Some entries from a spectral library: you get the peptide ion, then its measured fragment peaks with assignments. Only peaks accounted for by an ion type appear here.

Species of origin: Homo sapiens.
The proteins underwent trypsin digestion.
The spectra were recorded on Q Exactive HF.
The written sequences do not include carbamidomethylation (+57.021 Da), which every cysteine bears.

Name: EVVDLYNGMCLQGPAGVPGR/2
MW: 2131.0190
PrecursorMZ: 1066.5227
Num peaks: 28
175.119 14 y1
201.124 15 a2
215.102 10 int. VD
229.118 14 b2
310.175 9 b3-H2O
312.165 7 y3-NH3
328.186 6 b3
329.193 100 y3
425.201 14 b4-H2O
443.216 11 b4
485.280 10 y5
528.301 2 a5
538.284 2 b5-H2O
556.302 6 b5
653.373 13 y7
710.395 34 y8
821.419 3 y9-NH3
838.453 18 y9
872.417 3 b8-H2O
951.542 14 y10
1111.564 21 y11
1242.595 10 y12
1299.632 34 y13
1396.660 7 y14-NH3
1413.674 41 y14
1576.734 31 b14
1689.797 3 y16
1804.861 5 y17
Estimated probability: 99%

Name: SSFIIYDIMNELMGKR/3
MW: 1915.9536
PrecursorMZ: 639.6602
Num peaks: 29
147.076 14 a2
175.070 13 b2
175.118 45 y1
199.180 38 int. II-CO
201.123 24 int. DI-CO
227.175 26 int. II
229.118 7 int. DI
233.164 64 int. FI-CO
261.159 28 int. FI
279.098 22 int. YD
304.129 98 b3-H2O
322.138 37 b3
360.233 29 y3
392.182 68 int. IYD
407.228 8 a4
435.223 10 b4
491.274 27 y4
505.265 12 int. IIYD
604.356 32 y5
685.332 15 y11++
733.392 10 y6
741.870 9 y12++
830.406 11 y7-NH3
847.445 53 y7
978.486 100 y8
1091.569 30 y9
1189.567 8 y10-NH3
1206.599 55 y10
1369.647 49 y11
Estimated probability: 99%